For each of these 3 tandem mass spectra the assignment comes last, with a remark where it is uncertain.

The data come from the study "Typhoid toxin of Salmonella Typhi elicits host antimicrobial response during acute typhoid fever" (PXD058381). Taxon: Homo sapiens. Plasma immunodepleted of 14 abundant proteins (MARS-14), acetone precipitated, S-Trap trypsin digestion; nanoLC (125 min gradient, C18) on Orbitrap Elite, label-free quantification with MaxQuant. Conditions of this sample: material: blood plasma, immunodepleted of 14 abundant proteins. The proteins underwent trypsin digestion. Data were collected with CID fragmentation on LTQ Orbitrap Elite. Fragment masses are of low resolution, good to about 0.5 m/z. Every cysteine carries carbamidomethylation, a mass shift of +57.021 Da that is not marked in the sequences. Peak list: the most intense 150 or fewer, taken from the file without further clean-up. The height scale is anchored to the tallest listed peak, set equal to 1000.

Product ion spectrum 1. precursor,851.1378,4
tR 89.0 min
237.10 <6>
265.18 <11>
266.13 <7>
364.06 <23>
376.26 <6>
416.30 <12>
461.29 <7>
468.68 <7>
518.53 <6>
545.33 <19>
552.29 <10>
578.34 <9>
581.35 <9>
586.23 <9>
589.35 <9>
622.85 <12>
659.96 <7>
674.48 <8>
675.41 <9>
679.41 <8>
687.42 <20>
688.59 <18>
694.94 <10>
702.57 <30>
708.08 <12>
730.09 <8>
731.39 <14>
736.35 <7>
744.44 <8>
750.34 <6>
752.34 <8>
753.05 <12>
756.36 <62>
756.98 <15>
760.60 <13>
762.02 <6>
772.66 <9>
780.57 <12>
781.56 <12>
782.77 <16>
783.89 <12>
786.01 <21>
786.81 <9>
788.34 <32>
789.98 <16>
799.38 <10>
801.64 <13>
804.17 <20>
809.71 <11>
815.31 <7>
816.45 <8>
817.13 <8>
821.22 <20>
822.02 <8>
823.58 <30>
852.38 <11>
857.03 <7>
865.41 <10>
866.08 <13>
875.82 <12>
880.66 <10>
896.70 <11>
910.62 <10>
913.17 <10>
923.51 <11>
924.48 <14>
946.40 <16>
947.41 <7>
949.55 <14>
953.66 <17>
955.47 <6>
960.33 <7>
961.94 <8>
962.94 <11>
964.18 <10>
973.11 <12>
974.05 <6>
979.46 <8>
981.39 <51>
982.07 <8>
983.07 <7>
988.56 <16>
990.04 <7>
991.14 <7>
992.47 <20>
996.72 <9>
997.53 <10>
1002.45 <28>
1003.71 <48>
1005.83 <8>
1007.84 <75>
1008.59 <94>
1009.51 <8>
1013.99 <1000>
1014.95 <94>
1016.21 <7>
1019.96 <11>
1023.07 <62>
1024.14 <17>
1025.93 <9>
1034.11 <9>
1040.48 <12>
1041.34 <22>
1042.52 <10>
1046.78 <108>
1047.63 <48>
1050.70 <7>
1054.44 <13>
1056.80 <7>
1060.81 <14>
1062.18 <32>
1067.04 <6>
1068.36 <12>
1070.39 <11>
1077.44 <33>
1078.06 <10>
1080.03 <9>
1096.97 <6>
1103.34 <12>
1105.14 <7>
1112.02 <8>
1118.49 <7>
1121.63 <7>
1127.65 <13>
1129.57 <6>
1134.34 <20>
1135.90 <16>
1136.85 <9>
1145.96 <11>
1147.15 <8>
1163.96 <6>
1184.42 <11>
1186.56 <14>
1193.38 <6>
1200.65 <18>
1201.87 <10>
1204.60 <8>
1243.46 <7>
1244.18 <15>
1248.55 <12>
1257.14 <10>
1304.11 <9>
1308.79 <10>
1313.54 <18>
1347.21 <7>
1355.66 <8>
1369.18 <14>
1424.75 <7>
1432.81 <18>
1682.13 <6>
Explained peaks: 364.06 is b3; 788.34 is y6; 821.22 is b14^2; 981.39 is y24^3; 1003.71 is y8; 1046.78 is y26^3 or b18-H2O^2
Peptide: TYVPPPFSQDLFTFHADM[+15.9949]CQSQNEELQR (strong, 90%)
Measured neutral mass: 3400.522 Da

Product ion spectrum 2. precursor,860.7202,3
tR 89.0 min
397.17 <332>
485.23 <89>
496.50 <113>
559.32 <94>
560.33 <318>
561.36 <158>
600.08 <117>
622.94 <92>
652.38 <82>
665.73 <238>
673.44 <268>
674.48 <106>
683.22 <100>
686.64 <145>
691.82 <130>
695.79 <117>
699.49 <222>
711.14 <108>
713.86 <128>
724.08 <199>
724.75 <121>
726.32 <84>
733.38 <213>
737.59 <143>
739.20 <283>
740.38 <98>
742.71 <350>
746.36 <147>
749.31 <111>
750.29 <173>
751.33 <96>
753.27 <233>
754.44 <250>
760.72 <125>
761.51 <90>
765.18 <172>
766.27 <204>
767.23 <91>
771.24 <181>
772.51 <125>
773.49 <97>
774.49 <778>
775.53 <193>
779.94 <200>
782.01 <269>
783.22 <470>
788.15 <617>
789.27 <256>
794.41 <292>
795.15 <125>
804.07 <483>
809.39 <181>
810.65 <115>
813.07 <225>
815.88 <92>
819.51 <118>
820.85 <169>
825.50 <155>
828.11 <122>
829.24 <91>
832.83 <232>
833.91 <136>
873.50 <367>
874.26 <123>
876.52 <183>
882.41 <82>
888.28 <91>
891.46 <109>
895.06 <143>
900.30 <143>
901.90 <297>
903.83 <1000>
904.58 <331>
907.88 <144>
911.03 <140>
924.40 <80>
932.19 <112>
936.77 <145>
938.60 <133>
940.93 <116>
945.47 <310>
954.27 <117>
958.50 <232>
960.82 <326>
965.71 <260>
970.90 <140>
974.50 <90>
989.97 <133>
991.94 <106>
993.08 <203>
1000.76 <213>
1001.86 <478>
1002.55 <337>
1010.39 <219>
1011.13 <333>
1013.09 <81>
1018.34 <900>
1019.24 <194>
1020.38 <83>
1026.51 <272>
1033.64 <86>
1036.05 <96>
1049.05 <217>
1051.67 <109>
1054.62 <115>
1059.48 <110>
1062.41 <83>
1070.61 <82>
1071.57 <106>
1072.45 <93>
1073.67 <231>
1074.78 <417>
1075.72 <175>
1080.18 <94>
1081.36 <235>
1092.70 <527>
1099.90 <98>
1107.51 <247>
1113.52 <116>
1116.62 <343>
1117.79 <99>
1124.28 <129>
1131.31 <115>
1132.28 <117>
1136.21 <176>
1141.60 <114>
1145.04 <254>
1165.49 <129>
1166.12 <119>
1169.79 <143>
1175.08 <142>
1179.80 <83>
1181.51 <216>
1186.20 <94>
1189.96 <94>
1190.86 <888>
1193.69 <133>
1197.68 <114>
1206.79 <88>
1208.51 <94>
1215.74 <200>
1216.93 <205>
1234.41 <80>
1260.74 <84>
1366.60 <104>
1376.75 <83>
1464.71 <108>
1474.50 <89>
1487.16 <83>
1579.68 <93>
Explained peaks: 397.17 is y3; 560.33 is y4; 561.36 is y4 isotope; 673.44 is y5; 674.48 is y5 isotope; 737.59 is y12^2; 774.49 is y6; 775.53 is y6 isotope; 873.50 is y7; 876.52 is y14^2; 903.83 is b16^2; 940.93 is y15^2; 945.47 is b17-H2O^2; 1011.13 is b18^2; 1049.05 is y17^2; 1092.70 is b19^2; 1107.51 is b10; 1113.52 is y18^2; 1116.62 is y9; 1117.79 is y9 isotope; 1136.21 is b20^2; 1190.86 is y20^2; 1197.68 is y10-H2O; 1215.74 is y10; 1464.71 is b13; 1579.68 is b14
Peptide: SLPGESEEMM[+15.9949]EEVDQVTLYSYK (moderate, 65%); or SLPGESEEM[+15.9949]MEEVDQVTLYSYK (very weak, 30%)
Measured neutral mass: 2579.139 Da

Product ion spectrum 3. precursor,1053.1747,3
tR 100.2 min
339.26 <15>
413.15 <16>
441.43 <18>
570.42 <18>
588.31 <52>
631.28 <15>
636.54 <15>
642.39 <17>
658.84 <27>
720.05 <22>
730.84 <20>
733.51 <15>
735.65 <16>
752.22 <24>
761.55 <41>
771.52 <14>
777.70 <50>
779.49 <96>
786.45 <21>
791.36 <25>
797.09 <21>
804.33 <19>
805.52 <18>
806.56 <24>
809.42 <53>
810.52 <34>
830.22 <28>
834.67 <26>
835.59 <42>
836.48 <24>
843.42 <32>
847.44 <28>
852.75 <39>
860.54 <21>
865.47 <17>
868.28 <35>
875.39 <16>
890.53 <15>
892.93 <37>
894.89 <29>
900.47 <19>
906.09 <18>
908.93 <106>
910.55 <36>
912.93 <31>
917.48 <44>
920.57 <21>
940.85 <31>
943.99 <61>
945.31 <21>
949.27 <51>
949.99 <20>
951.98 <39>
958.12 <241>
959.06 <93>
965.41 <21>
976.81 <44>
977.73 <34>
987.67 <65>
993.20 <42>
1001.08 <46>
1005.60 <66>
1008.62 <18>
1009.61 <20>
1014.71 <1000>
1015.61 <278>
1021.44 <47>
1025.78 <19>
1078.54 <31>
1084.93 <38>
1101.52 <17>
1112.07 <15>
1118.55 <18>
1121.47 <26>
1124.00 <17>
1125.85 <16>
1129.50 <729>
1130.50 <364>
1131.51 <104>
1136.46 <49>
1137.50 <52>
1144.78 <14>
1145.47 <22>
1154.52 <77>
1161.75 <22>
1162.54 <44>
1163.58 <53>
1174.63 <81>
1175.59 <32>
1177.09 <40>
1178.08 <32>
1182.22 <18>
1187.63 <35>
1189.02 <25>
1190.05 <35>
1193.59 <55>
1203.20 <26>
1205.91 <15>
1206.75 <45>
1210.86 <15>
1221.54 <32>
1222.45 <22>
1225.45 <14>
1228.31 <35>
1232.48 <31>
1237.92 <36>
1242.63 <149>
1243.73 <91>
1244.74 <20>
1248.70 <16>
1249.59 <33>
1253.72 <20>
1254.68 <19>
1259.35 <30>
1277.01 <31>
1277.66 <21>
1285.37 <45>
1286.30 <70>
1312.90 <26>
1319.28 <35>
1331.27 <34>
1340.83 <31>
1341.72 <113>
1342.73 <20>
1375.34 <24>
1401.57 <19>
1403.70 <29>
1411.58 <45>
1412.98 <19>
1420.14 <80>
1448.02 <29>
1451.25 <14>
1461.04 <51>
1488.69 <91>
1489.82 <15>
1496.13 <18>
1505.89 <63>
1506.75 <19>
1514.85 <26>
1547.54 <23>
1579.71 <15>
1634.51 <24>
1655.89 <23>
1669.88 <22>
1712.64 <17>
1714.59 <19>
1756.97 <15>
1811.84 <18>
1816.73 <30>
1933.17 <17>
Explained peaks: 761.55 is y7; 791.36 is y14^2; 958.12 is y17^2; 1014.71 is y18^2; 1129.50 is b11; 1130.50 is b11 isotope; 1163.58 is b21^2; 1174.63 is y11; 1175.59 is y11 isotope; 1249.59 is y23^2
Peptide: GIVENM[+15.9949]GINANNMSDFIM[+15.9949]KVDALMSSVPK (moderate, 75%); or GIVENM[+15.9949]GINANNM[+15.9949]SDFIMKVDALMSSVPK (very weak, 10%)
Measured neutral mass: 3156.502 Da